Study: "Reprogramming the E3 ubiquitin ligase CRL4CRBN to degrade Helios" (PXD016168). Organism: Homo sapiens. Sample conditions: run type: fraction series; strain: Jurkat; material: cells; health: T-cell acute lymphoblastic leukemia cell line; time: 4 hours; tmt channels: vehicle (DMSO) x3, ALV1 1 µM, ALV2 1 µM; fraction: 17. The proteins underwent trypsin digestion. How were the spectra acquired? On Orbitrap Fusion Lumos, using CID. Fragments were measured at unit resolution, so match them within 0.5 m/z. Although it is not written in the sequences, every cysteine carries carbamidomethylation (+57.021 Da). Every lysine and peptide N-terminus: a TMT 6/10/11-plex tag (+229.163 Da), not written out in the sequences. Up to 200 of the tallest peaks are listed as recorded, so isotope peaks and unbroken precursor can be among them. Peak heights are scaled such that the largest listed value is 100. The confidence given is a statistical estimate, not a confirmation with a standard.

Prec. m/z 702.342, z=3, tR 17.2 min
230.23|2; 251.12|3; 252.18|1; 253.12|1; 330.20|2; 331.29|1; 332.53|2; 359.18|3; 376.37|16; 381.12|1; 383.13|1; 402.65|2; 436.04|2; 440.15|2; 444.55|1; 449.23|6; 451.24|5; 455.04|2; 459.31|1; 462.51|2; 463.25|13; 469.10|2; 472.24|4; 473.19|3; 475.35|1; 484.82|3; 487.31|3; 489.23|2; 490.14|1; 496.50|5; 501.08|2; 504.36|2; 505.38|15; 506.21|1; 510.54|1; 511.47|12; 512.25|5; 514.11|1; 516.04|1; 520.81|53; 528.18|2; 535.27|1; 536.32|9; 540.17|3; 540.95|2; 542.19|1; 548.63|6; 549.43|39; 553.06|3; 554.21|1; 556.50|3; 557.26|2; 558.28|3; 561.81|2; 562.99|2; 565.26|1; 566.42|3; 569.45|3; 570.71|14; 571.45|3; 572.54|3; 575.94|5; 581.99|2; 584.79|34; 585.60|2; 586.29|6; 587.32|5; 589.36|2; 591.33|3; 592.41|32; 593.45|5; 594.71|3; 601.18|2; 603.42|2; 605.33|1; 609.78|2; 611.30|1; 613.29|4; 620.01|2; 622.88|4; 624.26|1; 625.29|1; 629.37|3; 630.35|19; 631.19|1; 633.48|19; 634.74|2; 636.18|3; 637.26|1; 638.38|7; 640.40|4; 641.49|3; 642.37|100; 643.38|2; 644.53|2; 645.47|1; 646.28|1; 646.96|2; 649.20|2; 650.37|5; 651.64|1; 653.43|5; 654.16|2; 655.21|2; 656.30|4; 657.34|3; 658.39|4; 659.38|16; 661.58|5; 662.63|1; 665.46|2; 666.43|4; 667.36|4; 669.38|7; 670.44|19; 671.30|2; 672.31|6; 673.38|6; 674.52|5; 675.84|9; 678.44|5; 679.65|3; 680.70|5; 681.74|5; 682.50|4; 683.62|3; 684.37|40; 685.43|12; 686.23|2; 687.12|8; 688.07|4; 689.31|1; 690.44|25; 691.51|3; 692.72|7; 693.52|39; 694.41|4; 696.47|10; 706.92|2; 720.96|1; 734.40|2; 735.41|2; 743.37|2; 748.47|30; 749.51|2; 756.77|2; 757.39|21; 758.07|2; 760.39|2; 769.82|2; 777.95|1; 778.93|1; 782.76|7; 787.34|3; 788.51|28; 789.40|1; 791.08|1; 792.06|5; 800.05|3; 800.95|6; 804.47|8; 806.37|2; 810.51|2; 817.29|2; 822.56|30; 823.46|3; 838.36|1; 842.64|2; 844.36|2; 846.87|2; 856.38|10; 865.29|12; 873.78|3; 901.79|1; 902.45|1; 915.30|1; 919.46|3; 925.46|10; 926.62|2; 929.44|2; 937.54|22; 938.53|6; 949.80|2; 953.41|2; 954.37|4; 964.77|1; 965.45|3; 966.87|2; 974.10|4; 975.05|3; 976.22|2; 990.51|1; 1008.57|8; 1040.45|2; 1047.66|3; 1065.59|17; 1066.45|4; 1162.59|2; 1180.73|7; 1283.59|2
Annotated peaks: 376.37 (y1 +K), 505.38 (y2 +E), 592.41 (y3 +S), 693.52 (y4 +T), 822.56 (y5 +E), 937.54 (y6 +D), 1008.57 (y7 +A), 1065.59 (y8 +G), 659.38 (y10²⁺ +HD), 788.51 (b5), 925.46 (b6 +H), 463.25 (b6²⁺), 520.81 (b7²⁺ +D), 549.43 (b8²⁺ +G), 584.79 (b9²⁺ +A), 642.37 (b10²⁺ +D), 757.39 (b12²⁺ +ET), 804.47 (y5-H2O), 633.48 (b10-H2O²⁺), 748.47 (b12-H2O²⁺), 856.38 (b14-H2O²⁺), 696.47 (prec-H2O³⁺), 506.21 (y2 iso1), 593.45 (y3 iso1), 694.41 (y4 iso1), 789.40 (b5 iso1), 823.46 (y5 iso1), 926.62 (b6 iso1), 938.53 (y6 iso1), 1066.45 (y8 iso1)
Proposed sequence: ELN[+0.9840]SNHDGADETSEK [70%]; or ELNSN[+0.9840]HDGADETSEK [25%]
These differ only in where the modification sits.
Source protein: Isoform 2 of Protein SET (SET, Q01105-2)
Protein positions: 12-26
Taxon: Homo sapiens